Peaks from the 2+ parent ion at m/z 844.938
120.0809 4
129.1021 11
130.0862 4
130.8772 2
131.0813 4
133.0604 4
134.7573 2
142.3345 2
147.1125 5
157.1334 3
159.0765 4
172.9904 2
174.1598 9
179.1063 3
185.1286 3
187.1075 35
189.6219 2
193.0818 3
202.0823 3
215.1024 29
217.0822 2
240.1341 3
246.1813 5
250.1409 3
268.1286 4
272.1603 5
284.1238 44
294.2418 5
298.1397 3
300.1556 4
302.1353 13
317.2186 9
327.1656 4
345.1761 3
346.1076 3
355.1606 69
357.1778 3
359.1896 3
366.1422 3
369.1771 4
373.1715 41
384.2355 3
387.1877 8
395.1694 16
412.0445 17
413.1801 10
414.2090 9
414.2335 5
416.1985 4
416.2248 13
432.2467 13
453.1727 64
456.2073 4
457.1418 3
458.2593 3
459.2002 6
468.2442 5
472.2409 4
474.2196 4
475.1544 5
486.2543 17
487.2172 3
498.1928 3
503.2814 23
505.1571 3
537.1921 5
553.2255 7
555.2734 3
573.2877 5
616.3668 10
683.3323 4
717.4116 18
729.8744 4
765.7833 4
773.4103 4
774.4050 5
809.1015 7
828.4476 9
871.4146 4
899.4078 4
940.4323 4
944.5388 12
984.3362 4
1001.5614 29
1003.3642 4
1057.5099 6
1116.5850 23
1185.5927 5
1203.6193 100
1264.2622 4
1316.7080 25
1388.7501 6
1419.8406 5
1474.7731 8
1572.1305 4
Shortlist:
#1 DVSAISDGVQTIADAVK: 99%
Elemental formula: C71H121N19O28
Intensity explained: 65%
Cleavages seen: 14 of 16
Protein: Uncharacterized protein (MP65, G8BJX3)
Location: 182-198
Order taken from the database: D1-V2, V9-Q10
Ion assignments: 129.1021 y1-H2O | 130.0862 y1-NH3 | 131.0813 internal-SA-CO | 147.1125 y1 | 157.1334 internal-AI-CO | 159.0765 internal-SA | 185.1286 internal-AI | 187.1075 a2 | 215.1024 b2 | 246.1813 y2 | 272.1603 internal-SAI | 284.1238 b3-H2O | 300.1556 internal-IAD | 302.1353 b3 | 317.2186 y3 | 345.1761 a4 | 355.1606 b4-H2O | 357.1778 internal-ADAV | 359.1896 internal-SAIS | 373.1715 b4 | 387.1877 internal-AISD | 414.2335 y4-H2O | 432.2467 y4 | 458.2593 a5 | 468.2442 b5-H2O | 486.2543 b5 | 503.2814 y5 | 555.2734 b6-H2O | 573.2877 b6 | 616.3668 y6 | 717.4116 y7 | 828.4476 y8-NH3 | 944.5388 y9 | 1001.5614 y10 | 1116.5850 y11 | 1203.6193 y12 | 1316.7080 y13 | 1474.7731 y15

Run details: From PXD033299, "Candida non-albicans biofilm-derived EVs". The specimen is from Lodderomyces parapsilosis CDC317. Conditions of this sample: strain: CDC 317 (ATCC MYA-4646); material: biofilm-derived extracellular vesicles; medium: RPMI 1640; time: 48 h biofilm; setting: biofilm in roller bottles, 37 °C. The sample was digested using trypsin. Data acquired on Q Exactive.